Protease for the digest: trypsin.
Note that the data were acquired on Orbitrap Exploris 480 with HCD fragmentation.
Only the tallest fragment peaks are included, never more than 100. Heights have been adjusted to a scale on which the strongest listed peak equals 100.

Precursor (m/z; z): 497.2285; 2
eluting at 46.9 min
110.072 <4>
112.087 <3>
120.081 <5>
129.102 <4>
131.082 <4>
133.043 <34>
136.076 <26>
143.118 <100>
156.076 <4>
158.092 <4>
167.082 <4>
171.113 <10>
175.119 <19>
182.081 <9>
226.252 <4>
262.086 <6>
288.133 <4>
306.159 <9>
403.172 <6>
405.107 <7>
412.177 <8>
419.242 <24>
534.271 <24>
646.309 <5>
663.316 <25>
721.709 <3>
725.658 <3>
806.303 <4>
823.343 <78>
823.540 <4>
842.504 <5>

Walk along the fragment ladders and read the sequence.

The precursor sits at m/z 497.2285 with charge 2+, so the neutral mass is 992.442 Da.

With water plus a proton (19.018) as the starting point, the y ladder from the C-terminus reads:
y1 175.119: +156.101 = R
y2 306.159: +131.040 = M
y3 419.242: +113.083 = L/I
y4 534.271: +115.029 = D
y5 663.316: +129.045 = E
y6 823.343: +160.027 = C(+57.02)
From the end of the y ladder to the whole peptide (MH+): 170.11 = tentatively A + V, or G + L/I, order unknown

From these steps alone: [170.11]C(cam)EDLMR. L = Leu or Ile.

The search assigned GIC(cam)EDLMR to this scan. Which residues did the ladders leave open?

170.11 = GI (calculated 170.106)
Peptide mass: 992.442 Da (calculated).

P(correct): 99%
Explained peaks: 112.087 imm(R-NH3), 133.043 imm(C(cam)), 143.118 a2+, 158.092 y1-NH3+, 171.113 b2+, 175.119 y1+, 306.159 y2+, 403.172 y6-H2O++, 405.107 int C(cam)ED, 412.177 y6++, 419.242 y3+, 534.271 y4+, 663.316 y5+, 823.343 y6+